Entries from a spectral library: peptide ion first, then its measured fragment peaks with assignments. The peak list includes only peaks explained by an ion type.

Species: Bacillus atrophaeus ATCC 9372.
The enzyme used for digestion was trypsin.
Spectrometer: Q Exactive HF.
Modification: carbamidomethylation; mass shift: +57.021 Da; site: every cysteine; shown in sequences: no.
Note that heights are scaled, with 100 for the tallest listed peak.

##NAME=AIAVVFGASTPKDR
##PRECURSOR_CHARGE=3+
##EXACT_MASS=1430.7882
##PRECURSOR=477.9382
#m/z (Th), I(rel), label
120.081, 15.5, imm(F)
143.118, 18.9, int(AV-CO)
157.133, 100.0, a2+
171.112, 34.5, int(AV)
171.149, 9.3, int(VV-CO)
175.119, 24.1, y1+
185.128, 43.1, b2+
199.144, 6.5, int(VV)
219.149, 13.9, int(VF-CO)
247.144, 5.0, int(VF)
256.166, 16.9, b3+
270.181, 14.3, int(AVV)
304.166, 5.1, int(VFG)
416.216, 16.4, y8++
489.751, 36.9, y9++
515.294, 22.4, y4+
539.285, 22.6, y10++
588.819, 4.5, y11++
616.338, 9.4, y5+
703.370, 25.5, y6+
774.411, 11.5, y7+
831.431, 62.5, y8+
978.497, 35.4, y9+
1077.577, 6.2, y10+
Probability: 0.99

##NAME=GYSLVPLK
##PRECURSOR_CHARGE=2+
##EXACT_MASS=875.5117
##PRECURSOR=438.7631
#m/z (Th), I(rel), label
70.066, 31.9, imm(P)
72.081, 35.8, imm(V)
84.081, 14.2, imm(K-NH3)
86.097, 100.0, imm(L/I)
129.102, 16.4, y1-H2O+
130.086, 8.8, y1-NH3+
136.076, 51.4, imm(Y)
147.112, 19.9, y1+
193.097, 72.7, a2+
221.092, 10.9, b2+
260.195, 9.2, y2+
290.114, 4.8, b3-H2O+
357.250, 64.0, y3+
456.318, 9.6, y4+
656.430, 14.3, y6+
Probability: 0.99

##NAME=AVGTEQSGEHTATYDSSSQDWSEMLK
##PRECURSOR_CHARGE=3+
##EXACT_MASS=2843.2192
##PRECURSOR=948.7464
#m/z (Th), I(rel), label
216.098, 16.1, int(QS)
228.134, 30.4, b3+
260.195, 23.3, y2+
329.180, 26.6, b4+
391.235, 41.9, y3+
440.214, 19.6, b5-H2O+
520.279, 18.2, y4+
607.309, 62.5, y5+
793.396, 90.6, y6+
908.421, 74.5, y7+
1019.452, 31.2, y8-NH3+
1036.475, 51.3, y8+
1123.502, 64.1, y9+
1129.978, 28.2, y20++
1185.486, 48.2, y21-NH3++
1210.528, 45.3, y10+
1297.570, 74.1, y11+
1328.543, 38.8, y24-H2O++
1337.567, 100.0, y24++
1412.575, 62.8, y12+
1575.653, 31.5, y13+
1676.680, 28.5, y14+
1848.765, 24.7, y16+
Probability: 0.99

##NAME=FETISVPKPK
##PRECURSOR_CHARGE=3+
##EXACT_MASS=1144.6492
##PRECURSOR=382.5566
#m/z (Th), I(rel), label
84.045, 8.9, imm(E-H2O)
84.081, 17.9, imm(K-NH3)
86.097, 47.2, imm(L/I)
102.055, 9.1, imm(E)
120.081, 100.0, imm(F)
129.102, 30.8, y1-H2O+
130.086, 3.6, y1-NH3+
147.112, 16.5, y1+
187.144, 49.8, int(TI-CO)
215.139, 13.0, int(TI)
226.155, 44.2, y2-H2O+
235.159, 10.9, y4++
244.165, 55.8, y2+
249.123, 27.4, a2+
277.118, 12.2, b2+
284.160, 5.6, int(SVP)
302.171, 6.5, int(TIS)
360.156, 6.0, b3-H2O+
378.163, 5.8, b3+
469.313, 50.2, y4+
560.268, 3.9, b5-H2O+
655.416, 26.6, y6+
Probability: 0.99

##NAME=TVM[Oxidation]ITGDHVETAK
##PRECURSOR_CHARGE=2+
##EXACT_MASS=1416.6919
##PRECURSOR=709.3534
#m/z (Th), I(rel), label
129.102, 26.1, y1-H2O+
147.113, 25.1, y1+
173.128, 100.0, a2+
201.122, 51.6, b2+
218.149, 15.8, y2+
233.131, 39.7, int(M[Oxidation]I-CO)
261.126, 19.0, int(M[Oxidation]I)
284.160, 21.2, b3-CH4SO+
319.197, 16.1, y3+
348.157, 67.1, b3+
448.242, 21.2, y4+
577.296, 27.1, y11-CH4SO++
609.292, 44.1, y11++
677.353, 32.6, p-CH4SO++
684.364, 33.4, y6+
799.379, 13.5, y7+
856.406, 50.1, y8+
939.448, 14.0, y9-H2O+
957.464, 97.3, y9+
1070.535, 56.2, y10+
1153.579, 25.8, y11-CH4SO+
1217.578, 26.9, y11+
Probability: 0.99